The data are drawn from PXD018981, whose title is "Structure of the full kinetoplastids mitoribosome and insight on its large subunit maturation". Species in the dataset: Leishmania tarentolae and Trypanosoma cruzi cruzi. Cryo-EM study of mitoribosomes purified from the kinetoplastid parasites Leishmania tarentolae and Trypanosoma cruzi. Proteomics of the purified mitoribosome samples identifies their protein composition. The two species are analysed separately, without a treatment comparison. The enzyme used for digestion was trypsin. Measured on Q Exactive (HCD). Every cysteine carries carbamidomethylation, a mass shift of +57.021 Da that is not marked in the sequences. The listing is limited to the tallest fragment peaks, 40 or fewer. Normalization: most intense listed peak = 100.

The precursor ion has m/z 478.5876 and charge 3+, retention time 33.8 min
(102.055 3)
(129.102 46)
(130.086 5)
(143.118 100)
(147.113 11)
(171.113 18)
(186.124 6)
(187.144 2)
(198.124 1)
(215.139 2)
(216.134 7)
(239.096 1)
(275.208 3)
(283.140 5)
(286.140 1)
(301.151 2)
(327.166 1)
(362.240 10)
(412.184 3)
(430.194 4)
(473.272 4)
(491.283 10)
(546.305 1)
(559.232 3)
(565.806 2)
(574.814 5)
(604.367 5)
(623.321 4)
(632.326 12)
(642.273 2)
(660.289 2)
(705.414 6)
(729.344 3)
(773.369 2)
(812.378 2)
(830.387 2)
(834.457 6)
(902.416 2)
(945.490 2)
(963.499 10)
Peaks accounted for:
- 147.113: y1 +K
- 275.208: y2 +K
- 362.240: y3 +S
- 491.283: y4 +E
- 604.367: y5 +L
- 705.414: y6 +T
- 834.457: y7 +E
- 963.499: y8 +E
- 546.305: y9++ +K
- 574.814: y10++ +G
- 632.326: y11++ +D
- 171.113: b2 +GL
- 286.140: b3 +D
- 729.344: b7
- 830.387: b8 +T
- 129.102: y1-H2O
- 130.086: y1-NH3
- 473.272: y4-H2O
- 945.490: y8-H2O
- 565.806: y10-H2O++
- 623.321: y11-H2O++
- 812.378: b8-H2O
- 143.118: a2
- 186.124: int(GK)
- 187.144: int(TL-CO)
- 198.124: int(SK-H2O)
- 215.139: int(TL)
- 216.134: int(SK)
- 301.151: int(DGK)
- 430.194: int(DGKE)
- 102.055: immonium E
Candidate sequences:
1. GLDGKEETLESKK (confidence 99%)
Molecular formula: C60H104N16O24
Monoisotopic mass: 1432.7409 Da
Mass error: +0.0 ppm
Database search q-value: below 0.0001
Organism: Leishmania tarentolae
Residues the ladder does not order: G1-L2